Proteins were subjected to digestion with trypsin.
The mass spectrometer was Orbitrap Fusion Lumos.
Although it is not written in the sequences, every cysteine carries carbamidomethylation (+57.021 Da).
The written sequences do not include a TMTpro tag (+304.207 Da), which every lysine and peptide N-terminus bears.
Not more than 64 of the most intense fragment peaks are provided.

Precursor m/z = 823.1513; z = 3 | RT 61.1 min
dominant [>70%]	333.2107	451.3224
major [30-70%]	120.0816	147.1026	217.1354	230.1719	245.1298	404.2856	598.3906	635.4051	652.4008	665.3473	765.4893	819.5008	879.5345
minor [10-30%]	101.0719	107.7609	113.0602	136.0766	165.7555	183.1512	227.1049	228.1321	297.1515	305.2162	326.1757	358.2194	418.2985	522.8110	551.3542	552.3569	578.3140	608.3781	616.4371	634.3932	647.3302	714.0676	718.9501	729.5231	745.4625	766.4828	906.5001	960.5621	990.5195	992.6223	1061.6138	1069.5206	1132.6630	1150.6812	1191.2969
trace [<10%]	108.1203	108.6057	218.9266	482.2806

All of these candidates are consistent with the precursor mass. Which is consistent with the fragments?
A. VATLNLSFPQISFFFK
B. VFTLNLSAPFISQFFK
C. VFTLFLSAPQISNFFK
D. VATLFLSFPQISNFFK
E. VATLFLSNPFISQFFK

Best fit: B

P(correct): 0.99
Peaks accounted for: 101.0719 -> immonium Q | 120.0816 -> immonium F | 217.1354 -> internal PF-CO | 245.1298 -> internal PF | 305.2162 -> tag ion | 404.2856 -> b1 | 451.3224 -> y1 | 551.3542 -> b2 | 598.3906 -> y2 | 634.3932 -> b3-H2O | 652.4008 -> b3 | 745.4625 -> y3 | 765.4893 -> b4 | 879.5345 -> b5 | 960.5621 -> y5 | 992.6223 -> b6 | 1132.6630 -> b8-H2O | 1150.6812 -> b8